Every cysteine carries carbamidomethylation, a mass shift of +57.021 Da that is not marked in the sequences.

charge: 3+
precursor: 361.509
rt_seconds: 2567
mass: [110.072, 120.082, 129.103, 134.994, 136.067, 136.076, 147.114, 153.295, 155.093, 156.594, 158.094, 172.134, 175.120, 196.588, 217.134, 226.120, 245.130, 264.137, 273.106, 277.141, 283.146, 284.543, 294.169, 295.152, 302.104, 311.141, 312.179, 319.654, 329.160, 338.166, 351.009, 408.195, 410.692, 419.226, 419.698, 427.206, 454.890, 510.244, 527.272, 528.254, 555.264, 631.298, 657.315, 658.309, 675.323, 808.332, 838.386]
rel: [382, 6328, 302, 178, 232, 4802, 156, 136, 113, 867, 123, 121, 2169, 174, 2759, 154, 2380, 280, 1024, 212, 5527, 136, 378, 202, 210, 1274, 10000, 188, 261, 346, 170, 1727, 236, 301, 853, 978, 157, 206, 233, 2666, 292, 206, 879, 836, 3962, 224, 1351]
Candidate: PFYFTDHR
ID confidence: 99%
Modified residues: none; Theoretical neutral mass: 1081.4981 Da; Organism: Homo sapiens; Stretches of unproven order: P1-F2
Ions assigned:
110.07,imm H
120.08,imm F
136.08,imm Y
156.59,y2^2+
158.09,y1-NH3
175.12,y1
217.13,a2
245.13,b2
283.15,int(FY-CO)
294.17,y2-H2O
295.15,y2-NH3
311.14,int(FY)
312.18,y2
329.16,y5-H2O^2+
338.17,y5^2+
408.20,b3
410.69,y6-H2O^2+
419.70,y6^2+
427.21,y3
510.24,y4-H2O
527.27,a4
528.25,y4
555.26,b4
657.32,y5-H2O
675.32,y5
838.39,y6

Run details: Origin (species): Homo sapiens. Which fragmentation method? HCD.